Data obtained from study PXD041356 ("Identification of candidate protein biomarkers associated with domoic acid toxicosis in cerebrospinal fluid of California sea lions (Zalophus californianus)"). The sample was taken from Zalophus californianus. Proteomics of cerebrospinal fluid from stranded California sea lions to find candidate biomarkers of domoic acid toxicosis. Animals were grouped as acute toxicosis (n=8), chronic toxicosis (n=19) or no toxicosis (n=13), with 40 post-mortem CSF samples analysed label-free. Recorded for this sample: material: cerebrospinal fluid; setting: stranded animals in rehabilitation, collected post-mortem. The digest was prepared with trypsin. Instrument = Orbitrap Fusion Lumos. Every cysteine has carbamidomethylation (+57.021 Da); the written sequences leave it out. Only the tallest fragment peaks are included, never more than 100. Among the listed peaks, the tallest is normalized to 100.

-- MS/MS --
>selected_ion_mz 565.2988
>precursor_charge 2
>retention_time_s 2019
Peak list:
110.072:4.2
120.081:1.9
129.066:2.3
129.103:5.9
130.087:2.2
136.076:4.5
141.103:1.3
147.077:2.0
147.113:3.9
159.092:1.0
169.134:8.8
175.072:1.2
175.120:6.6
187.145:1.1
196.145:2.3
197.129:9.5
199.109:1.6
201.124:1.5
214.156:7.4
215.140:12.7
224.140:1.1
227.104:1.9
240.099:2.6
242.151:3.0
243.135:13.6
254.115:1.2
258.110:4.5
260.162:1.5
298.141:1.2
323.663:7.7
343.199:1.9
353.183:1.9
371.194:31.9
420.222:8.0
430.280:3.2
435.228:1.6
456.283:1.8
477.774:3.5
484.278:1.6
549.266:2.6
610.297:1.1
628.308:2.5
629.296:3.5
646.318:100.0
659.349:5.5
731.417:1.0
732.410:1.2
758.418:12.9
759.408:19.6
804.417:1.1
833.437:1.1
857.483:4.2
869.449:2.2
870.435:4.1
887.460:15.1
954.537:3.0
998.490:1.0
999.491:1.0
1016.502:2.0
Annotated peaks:
* 175.120 = y1 +R
* 430.280 = y4 +AAL
* 758.418 = y7 +AEQ
* 887.460 = y8 +E
* 1016.502 = y9 +E
* 243.135 = b2 +LE
* 869.449 = y8-H2O
* 870.435 = y8-NH3
* 435.228 = y8-H2O^2
* 998.490 = y9-H2O
* 215.140 = a2
* 999.491 = y9-H2O M+1
Peptide: LEEAEQAALR - 0.99
Modifications: none; Molecular formula: C47H80N14O18; Theoretical neutral mass: 1128.5775 Da; Mass error: +4.9 ppm; Matched intensity: 21%; Bonds covered: 5 of 9; Species: Zalophus californianus; Neutral mass: 1128.583 Da